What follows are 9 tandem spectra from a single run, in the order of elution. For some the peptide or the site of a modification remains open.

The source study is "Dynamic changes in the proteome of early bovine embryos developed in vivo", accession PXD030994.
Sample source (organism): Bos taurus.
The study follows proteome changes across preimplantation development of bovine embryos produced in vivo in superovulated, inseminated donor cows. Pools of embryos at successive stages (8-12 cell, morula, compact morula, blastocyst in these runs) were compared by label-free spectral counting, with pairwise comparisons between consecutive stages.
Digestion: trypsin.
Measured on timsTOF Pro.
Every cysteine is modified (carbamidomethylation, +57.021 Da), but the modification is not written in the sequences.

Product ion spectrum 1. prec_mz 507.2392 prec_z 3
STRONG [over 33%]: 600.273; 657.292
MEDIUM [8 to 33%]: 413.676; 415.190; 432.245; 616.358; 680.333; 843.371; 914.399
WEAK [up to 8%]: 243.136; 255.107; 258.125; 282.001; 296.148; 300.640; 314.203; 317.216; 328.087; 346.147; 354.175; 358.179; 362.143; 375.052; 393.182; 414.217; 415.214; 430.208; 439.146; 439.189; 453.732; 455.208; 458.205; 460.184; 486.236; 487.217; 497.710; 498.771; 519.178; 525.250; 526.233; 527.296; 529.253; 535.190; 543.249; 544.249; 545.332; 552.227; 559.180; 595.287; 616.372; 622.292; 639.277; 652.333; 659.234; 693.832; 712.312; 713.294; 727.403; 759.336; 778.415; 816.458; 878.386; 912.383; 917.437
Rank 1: unknown
Precursor neutral mass: 1518.696 Da

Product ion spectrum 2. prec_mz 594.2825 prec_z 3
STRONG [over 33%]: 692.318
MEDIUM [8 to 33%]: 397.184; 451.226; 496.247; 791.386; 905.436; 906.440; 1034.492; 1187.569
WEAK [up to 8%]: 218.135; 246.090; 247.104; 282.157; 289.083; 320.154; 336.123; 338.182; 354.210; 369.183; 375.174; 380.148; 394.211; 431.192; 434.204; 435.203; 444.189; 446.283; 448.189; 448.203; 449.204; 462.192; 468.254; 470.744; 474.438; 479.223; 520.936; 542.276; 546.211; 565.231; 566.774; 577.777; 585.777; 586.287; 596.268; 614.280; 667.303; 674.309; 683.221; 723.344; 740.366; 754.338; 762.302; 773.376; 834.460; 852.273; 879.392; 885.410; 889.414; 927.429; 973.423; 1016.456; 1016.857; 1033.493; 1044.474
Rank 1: unknown
Precursor neutral mass: 1779.826 Da
Seems to contain ions of: GPQNVPFEGDK (2+), giving b4 397.184, y4 448.203, b5 496.247, y8 905.436, y9 1033.493

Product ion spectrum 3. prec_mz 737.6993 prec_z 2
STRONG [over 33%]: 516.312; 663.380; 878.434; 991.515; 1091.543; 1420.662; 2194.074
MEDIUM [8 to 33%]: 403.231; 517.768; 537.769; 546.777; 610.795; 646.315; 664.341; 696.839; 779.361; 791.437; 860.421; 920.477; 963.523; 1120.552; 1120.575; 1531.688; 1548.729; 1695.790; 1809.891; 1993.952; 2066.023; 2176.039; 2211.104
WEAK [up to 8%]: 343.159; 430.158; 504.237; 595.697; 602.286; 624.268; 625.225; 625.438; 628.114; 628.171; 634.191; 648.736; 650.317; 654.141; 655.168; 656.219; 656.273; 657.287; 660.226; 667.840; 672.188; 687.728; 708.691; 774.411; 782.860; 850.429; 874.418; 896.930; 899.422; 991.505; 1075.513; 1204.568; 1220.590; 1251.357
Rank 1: not identified
Precursor neutral mass: 1473.384 Da

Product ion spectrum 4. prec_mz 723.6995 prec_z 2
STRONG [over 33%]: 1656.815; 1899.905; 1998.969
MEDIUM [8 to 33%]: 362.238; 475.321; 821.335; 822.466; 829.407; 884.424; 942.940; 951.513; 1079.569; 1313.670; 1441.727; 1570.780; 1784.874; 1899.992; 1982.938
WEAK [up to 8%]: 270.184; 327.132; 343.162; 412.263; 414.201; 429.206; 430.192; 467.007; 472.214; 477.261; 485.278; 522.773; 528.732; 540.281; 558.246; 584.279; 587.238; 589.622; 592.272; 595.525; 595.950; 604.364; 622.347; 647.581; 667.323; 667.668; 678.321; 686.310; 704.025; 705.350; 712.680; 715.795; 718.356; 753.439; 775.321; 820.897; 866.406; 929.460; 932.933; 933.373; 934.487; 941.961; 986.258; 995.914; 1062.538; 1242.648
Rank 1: unidentified
Precursor neutral mass: 1445.384 Da

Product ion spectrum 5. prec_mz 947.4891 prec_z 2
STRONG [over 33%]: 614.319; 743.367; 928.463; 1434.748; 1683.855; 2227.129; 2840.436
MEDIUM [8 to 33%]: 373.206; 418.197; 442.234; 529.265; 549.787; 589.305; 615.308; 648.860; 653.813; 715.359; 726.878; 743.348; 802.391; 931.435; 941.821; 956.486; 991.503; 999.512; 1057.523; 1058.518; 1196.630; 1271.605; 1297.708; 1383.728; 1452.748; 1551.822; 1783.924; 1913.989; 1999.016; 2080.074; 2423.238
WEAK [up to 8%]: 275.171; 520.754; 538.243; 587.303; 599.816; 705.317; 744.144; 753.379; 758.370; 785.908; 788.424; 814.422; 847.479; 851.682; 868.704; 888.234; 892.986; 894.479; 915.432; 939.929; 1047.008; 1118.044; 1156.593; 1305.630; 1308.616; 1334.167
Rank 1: no confident match
Precursor neutral mass: 1892.964 Da
Seems to contain ions of: DRAVFPQNGLVVSSVDVQSVEPVDQR (3+), giving b5 589.305, y6 743.367, b7 814.422, b8 928.463, y9 1057.523, y10 1156.593, b17 1783.924, b19 1999.016, b21 2227.129

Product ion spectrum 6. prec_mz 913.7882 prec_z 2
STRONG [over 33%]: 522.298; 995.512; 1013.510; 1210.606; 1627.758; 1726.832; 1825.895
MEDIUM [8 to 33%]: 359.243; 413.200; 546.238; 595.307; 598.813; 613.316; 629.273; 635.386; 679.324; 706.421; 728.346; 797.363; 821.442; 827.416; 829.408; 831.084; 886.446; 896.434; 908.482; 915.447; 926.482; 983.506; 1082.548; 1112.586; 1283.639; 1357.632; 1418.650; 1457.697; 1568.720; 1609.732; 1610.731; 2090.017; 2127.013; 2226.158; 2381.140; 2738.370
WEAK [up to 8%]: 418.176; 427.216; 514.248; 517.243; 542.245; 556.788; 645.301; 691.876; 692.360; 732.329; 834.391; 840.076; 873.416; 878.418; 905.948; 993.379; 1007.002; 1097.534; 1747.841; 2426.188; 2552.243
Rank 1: no confident match
Precursor neutral mass: 1825.562 Da
Seems to contain ions of: VSPETVDSVVVGNVM(+15.99)QSSSDAIYLAR (3+), giving y3 359.243, b5 514.248, b6 613.316, y5 635.386, y6 706.421, b7 728.346, y8 908.482, y9 995.512, b10 1013.510, y10 1082.548, b11 1112.586, y11 1210.606, y16 1726.832

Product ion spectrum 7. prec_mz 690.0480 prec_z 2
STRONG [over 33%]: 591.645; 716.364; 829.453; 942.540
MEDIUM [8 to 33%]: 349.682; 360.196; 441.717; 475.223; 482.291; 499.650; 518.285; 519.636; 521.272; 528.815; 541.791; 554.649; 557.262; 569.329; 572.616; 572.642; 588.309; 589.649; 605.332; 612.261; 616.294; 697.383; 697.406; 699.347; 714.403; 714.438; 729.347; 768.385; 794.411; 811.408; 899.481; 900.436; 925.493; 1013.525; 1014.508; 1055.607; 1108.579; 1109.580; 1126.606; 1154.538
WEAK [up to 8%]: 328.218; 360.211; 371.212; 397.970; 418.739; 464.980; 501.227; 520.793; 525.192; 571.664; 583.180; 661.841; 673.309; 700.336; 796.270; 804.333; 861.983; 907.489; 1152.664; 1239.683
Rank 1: none found
Precursor neutral mass: 1378.081 Da
Seems to contain ions of: ILTATVDNANILLQIDNAR (3+), giving y4 475.223, y5 588.309, b7 714.403, y6 716.364, y7 829.453, b9 899.481, y8 942.540, b10 1013.525, b11 1126.606

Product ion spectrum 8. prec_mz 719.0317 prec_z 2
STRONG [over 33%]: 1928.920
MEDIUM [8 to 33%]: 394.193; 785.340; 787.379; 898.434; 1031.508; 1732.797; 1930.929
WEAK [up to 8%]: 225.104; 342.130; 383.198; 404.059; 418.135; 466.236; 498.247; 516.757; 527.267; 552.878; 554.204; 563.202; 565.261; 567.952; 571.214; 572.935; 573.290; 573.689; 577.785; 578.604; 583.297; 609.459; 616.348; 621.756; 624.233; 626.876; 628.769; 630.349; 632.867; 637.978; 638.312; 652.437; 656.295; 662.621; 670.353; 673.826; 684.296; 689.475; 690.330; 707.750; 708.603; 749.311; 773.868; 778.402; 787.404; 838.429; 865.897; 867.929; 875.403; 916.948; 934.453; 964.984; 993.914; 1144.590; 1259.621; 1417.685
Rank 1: unknown
Precursor neutral mass: 1436.049 Da
Seems to contain ions of: LIPVWEASDLPFPSHYQR (3+), giving y5 690.330, y6 787.379, y7 934.453, y8 1031.508, y9 1144.590, y10 1259.621, y12 1417.685, y14 1732.797, y16 1928.920

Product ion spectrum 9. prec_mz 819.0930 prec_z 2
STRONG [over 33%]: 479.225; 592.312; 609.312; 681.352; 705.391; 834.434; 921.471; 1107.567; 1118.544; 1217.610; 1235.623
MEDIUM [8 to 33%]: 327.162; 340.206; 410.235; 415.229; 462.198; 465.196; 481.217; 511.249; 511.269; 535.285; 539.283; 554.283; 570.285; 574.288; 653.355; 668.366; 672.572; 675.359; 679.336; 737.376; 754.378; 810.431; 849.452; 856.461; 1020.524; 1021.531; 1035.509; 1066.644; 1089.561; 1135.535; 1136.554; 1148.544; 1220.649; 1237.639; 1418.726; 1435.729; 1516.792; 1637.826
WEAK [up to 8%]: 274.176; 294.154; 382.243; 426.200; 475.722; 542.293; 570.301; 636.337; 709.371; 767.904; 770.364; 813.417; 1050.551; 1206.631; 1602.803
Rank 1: not identified
Precursor neutral mass: 1636.171 Da